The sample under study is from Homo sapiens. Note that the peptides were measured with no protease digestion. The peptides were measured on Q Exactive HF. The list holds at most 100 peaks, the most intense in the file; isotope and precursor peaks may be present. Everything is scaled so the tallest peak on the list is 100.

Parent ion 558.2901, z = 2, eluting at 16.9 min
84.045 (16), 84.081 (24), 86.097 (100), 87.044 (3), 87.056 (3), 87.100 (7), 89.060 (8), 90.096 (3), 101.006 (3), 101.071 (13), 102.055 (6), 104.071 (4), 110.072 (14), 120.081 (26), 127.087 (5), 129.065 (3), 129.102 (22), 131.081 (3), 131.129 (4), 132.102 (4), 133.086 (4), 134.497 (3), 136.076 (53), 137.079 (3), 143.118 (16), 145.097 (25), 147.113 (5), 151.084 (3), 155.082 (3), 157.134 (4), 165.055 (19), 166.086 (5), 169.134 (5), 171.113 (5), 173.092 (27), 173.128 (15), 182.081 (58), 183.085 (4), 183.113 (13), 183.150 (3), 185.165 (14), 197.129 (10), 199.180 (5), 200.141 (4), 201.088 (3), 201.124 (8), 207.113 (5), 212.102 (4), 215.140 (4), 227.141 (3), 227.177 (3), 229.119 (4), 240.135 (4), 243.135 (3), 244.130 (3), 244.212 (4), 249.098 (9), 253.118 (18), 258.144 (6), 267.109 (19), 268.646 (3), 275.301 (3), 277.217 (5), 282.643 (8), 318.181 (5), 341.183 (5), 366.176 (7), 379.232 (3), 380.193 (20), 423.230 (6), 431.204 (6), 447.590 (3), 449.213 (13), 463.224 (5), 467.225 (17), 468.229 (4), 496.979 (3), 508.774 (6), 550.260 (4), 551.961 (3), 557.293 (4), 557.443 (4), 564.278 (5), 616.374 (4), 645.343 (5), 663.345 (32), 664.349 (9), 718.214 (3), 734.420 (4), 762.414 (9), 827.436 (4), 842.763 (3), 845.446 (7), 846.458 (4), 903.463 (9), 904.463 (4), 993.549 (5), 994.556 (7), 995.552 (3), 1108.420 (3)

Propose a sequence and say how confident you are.
  EHLSPVVTAY 0.99

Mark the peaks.
- Imm-L/I, 86.097
- y1+, 182.081
- Imm-Y, 136.076
- b6+, 663.345
- int(TA), 173.092
- int(TA-CO), 145.097
- b3+, 380.193
- b2+, 267.109
- y2+, 253.118
- b4+, 467.225
- Imm-E-H2O, 84.045
- int(LS-CO), 173.128
- Imm-H, 110.072
- int(LS-H2O), 183.113
- b4-H2O+, 449.213
- int(PV), 197.129
- b6+ isotope, 664.349
- b7+, 762.414
- b2-H2O+, 249.098
- int(LS), 201.124
- b5++, 282.643
- b8-H2O+, 845.446
- Imm-L/I isotope, 87.100
- a1+, 102.055
- b8-H2O++, 423.230
- b5+, 564.278
- int(PV-CO), 169.134
- b4+ isotope, 468.229
- y1+ isotope, 183.085
- a7+, 734.420
- int(TA-H2O), 155.082
- Imm-Y isotope, 137.079